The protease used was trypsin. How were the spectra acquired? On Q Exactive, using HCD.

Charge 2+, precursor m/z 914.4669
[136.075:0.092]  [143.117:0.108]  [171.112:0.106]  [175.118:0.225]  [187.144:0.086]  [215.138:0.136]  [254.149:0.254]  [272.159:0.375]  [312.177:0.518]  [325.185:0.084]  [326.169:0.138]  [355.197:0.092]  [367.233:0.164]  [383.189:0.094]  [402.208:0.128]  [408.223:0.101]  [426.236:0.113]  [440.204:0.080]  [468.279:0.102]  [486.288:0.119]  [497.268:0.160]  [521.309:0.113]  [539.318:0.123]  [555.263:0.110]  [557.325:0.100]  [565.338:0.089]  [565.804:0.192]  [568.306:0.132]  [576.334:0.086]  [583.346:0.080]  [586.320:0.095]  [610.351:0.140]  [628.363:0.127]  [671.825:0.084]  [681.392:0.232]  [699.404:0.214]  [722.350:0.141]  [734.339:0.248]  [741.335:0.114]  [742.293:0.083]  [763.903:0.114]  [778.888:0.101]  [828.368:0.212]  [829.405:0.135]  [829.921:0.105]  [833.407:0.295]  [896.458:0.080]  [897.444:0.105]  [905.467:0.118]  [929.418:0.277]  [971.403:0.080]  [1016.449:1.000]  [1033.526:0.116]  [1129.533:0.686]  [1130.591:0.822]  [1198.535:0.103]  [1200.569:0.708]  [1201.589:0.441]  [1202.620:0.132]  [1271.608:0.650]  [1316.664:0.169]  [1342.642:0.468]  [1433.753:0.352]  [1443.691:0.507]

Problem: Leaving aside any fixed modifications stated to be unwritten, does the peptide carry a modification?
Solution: Negative.

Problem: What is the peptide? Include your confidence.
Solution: GITITAAAISTSWQDHR
Est. probability: 0.99
Lower-ranked matches: none in contention

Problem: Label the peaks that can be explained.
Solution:
143.117,a2
171.112,b2
175.118,y1
187.144,int(IT-CO)
215.138,int(IT)
254.149,b3-H2O
272.159,b3
312.177,y2
367.233,b4-H2O
468.279,b5-H2O
486.288,b5
539.318,b6-H2O
555.263,y4
557.325,b6
610.351,b7-H2O
628.363,b7
671.825,y12++
681.392,b8-H2O
699.404,b8
722.350,y13++
741.335,y5
778.888,y14++
828.368,y6
905.467,precursor-H2O++
929.418,y7
1016.449,y8
1129.533,y9
1200.569,y10
1271.608,y11
1342.642,y12
1443.691,y13

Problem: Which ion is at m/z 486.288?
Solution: The ion at m/z 486.288 is b5, corresponding to the first 5 residues (GITIT), charge 1+.

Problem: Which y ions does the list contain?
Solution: y1, y2, y4, y5, y6, y7, y8, y9, y10, y11, y12, y13 and y14.